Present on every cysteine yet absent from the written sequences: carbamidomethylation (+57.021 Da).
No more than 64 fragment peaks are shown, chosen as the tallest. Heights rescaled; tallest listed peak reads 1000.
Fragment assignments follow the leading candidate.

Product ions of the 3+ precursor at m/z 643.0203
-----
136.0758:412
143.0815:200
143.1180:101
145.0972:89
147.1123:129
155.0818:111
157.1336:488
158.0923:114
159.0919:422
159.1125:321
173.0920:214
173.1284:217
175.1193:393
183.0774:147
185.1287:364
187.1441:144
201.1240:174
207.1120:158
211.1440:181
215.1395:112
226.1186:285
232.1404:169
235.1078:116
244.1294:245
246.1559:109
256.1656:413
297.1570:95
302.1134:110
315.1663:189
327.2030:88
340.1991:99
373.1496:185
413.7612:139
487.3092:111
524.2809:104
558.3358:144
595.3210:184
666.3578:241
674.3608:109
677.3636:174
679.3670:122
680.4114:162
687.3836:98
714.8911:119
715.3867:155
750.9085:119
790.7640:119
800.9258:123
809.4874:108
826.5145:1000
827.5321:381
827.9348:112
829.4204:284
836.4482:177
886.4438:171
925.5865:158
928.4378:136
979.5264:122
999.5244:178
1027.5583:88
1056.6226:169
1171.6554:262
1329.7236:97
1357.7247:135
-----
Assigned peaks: 143.0815 is b2, 147.1123 is y1, 159.0919 is imm W, 226.1186 is internal-ATA-H2O, 244.1294 is internal-ATA, 256.1656 is b3, 315.1663 is internal-ATAA, 327.2030 is b4, 340.1991 is internal-PNK, 373.1496 is internal-AWD, 413.7612 is y7²⁺, 679.3670 is y11²⁺, 680.4114 is internal-PNKLNL, 714.8911 is y12²⁺, 715.3867 is y12²⁺+i, 800.9258 is y14²⁺, 809.4874 is y7-NH3, 826.5145 is y7, 827.9348 is y15-NH3²⁺, 836.4482 is y15²⁺, 925.5865 is y8, 1056.6226 is y9, 1171.6554 is y10, 1357.7247 is y11
Call: AAIATAAWDMVPNKLNLK - 99%
PTMs: none; Formula: C87H143N23O24S; Theoretical neutral mass: 1926.0397 Da; Matched intensity: 42%; From protein: Alginate export domain-containing protein (MXAN_0219, Q1DFS2); Observed mass: 1926.039 Da; Residues whose order the peaks leave open: T5-A6, P12-L17

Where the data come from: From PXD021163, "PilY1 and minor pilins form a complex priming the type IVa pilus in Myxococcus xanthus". This sample is of Myxococcus xanthus DK 1622 origin. Recorded for this sample: strain: DK1622 derivative. The proteins underwent trypsin digestion. Recorded on Q Exactive.